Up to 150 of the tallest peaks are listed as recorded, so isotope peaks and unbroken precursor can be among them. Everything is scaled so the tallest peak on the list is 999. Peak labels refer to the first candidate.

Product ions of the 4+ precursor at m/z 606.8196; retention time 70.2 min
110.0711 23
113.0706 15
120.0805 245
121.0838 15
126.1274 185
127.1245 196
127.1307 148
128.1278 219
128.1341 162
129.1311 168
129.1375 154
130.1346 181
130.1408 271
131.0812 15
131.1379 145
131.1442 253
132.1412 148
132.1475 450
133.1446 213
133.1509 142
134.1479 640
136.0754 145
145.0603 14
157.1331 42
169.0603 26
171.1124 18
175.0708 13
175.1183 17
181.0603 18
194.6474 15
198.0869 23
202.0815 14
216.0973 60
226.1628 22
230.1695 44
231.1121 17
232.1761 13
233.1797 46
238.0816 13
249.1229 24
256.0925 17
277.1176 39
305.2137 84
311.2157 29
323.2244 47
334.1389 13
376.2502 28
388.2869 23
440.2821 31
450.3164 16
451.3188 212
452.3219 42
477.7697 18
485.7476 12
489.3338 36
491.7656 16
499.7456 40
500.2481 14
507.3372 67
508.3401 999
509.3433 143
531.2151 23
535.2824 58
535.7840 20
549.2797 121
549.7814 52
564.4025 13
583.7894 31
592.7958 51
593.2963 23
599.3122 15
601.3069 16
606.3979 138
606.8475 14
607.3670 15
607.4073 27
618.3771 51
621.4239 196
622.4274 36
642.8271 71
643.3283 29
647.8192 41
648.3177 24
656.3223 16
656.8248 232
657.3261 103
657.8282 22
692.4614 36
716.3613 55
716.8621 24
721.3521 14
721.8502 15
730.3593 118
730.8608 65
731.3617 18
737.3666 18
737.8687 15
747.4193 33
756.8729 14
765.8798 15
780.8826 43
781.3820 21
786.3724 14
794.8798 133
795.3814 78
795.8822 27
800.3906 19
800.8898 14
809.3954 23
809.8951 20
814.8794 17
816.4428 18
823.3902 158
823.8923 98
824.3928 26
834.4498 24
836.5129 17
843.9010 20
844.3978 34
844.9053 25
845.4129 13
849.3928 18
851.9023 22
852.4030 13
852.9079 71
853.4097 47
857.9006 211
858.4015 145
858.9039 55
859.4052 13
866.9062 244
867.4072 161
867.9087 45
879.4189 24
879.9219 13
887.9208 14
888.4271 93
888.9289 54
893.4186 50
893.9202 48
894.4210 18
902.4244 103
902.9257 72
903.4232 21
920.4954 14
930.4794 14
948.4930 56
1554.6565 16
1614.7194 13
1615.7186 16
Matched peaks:
451.3188: y1
226.1628: y1^2+
508.3401: y2
621.4239: y3
311.2157: y3^2+
692.4614: y4
836.5129: y6
499.7456: b6^2+
549.2797: b7^2+
592.7958: b8^2+
656.8248: b9^2+
730.3593: b10^2+
794.8798: b11^2+
823.3902: b12^2+
866.9062: b13^2+
902.4244: b14^2+
583.7894: b8-H2O^2+
647.8192: b9-H2O^2+
721.3521: b10-H2O^2+
721.8502: b10-NH3^2+
786.3724: b11-NH3^2+
814.8794: b12-NH3^2+
857.9006: b13-H2O^2+
893.4186: b14-H2O^2+
145.0603: internal SG
171.1124: internal LG
198.0869: internal SQ-H2O
216.0973: internal SQ
249.1229: internal FE-CO
277.1176: internal FE
334.1389: internal FEG
120.0805: imm(F)
136.0754: imm(Y)
305.2137: tag ion
126.1274: reporter ion
127.1245: reporter ion
127.1307: reporter ion
128.1278: reporter ion
128.1341: reporter ion
129.1311: reporter ion
129.1375: reporter ion
130.1346: reporter ion
130.1408: reporter ion
131.1379: reporter ion
131.1442: reporter ion
132.1412: reporter ion
132.1475: reporter ion
133.1446: reporter ion
133.1509: reporter ion
134.1479: reporter ion
121.0838: imm(F) isotope
452.3219: y1 isotope
500.2481: b6^2+ isotope
509.3433: y2 isotope
549.7814: b7^2+ isotope
593.2963: b8^2+ isotope
622.4274: y3 isotope
648.3177: b9-H2O^2+ isotope
657.3261: b9^2+ isotope
657.8282: b9^2+ 2nd isotope
730.8608: b10^2+ isotope
731.3617: b10^2+ 2nd isotope
795.3814: b11^2+ isotope
795.8822: b11^2+ 2nd isotope
823.8923: b12^2+ isotope
824.3928: b12^2+ 2nd isotope
858.4015: b13-H2O^2+ isotope
858.9039: b13-H2O^2+ 2nd isotope
859.4052: b13-H2O^2+ 3rd isotope
867.4072: b13^2+ isotope
867.9087: b13^2+ 2nd isotope
893.9202: b14-H2O^2+ isotope
894.4210: b14-H2O^2+ 2nd isotope
902.9257: b14^2+ isotope
903.4232: b14^2+ 2nd isotope
Ranked matches:
1) [TMTpro]-DSGRDYVSQFEGSALGK[TMTpro] - very strong, 99%
Modified residues: a TMTpro tag on the N-terminus and a TMTpro tag on K17
Molecular formula: C93[13C]14H168N24[15N]4O35
Monoisotopic mass: 2423.2578 Da
Precursor error: -3.5 ppm
Intensity explained: 81%
Source protein: Apolipoprotein A-I (APOA1, P02647)
Organism: Homo sapiens
Neutral mass: 2423.249 Da
Residues whose order the peaks leave open: D1-Y6

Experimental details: The sample material stems from Homo sapiens. Proteins were digested with trypsin. Mass spectrometer Orbitrap Exploris 480, fragmentation HCD.